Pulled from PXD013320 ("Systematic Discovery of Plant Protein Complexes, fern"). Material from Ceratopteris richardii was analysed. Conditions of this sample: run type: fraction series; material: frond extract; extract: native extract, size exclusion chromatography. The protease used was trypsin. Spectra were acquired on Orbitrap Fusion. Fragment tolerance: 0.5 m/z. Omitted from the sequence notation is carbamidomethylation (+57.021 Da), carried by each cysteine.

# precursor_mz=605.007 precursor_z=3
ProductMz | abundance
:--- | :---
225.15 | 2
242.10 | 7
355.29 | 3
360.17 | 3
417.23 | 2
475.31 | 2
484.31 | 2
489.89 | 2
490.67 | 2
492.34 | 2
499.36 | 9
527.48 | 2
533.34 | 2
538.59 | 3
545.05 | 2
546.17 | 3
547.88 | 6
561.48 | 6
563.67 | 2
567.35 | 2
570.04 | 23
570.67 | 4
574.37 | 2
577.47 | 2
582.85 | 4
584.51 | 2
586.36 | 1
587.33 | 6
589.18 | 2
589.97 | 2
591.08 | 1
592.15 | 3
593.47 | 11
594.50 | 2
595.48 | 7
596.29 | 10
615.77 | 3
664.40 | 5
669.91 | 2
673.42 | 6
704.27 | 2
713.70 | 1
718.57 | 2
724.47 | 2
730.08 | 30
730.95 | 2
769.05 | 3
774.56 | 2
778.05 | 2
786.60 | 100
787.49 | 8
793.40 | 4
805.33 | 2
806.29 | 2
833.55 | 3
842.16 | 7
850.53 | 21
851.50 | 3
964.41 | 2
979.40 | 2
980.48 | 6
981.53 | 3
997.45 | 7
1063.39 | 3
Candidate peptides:
  LQIIDAIVNNKDDLTK - very high
Mods: none | Calculated monoisotopic mass: 1811.9993 Da | Bonds covered: 7 of 15 | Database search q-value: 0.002 | Source protein: NADH-cytochrome b5 reductase (KP509_30G022700, A0A8T2R0T0) | Position in protein: 212-227 | Organism: Ceratopteris richardii | Observed mass: 1811.999 Da
Peak assignments: 360.17 y6²⁺ | 833.55 y7 | 615.77 y11²⁺ | 673.42 y12²⁺ | 730.08 y13²⁺ | 786.60 y14²⁺ | 850.53 y15²⁺ | 242.10 b2 | 355.29 b3 | 980.48 b9 | 547.88 b10²⁺ | 981.53 b9 iso1